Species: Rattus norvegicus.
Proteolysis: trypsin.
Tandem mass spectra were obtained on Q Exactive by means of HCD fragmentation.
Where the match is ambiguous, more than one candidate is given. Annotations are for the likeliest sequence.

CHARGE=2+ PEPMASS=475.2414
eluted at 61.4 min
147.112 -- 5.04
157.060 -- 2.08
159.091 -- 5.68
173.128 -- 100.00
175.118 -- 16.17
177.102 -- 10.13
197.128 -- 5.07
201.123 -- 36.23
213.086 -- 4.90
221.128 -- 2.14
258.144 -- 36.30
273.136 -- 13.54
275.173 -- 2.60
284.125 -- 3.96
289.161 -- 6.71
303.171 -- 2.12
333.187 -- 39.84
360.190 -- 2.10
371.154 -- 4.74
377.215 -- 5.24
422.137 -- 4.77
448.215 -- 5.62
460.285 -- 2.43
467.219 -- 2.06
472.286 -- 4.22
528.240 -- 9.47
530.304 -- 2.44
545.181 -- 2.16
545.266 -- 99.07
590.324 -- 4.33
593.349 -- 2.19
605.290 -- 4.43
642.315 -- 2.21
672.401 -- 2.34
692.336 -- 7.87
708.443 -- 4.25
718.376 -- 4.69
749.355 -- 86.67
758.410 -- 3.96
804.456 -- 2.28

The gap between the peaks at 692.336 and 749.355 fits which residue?
The match is glycine (G): gap 57.019, residue mass 57.021.

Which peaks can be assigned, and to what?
[(173.128, "a2"), (175.118, "y1"), (201.123, "b2"), (213.086, "int PD"), (258.144, "b3"), (273.136, "y5++"), (284.125, "int PDA"), (333.187, "y3"), (371.154, "int PDAS"), (448.215, "y4"), (528.240, "y5-NH3"), (545.266, "y5"), (692.336, "y6"), (749.355, "y7")]

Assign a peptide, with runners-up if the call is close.
SLGFPDASR (confidence 0.99)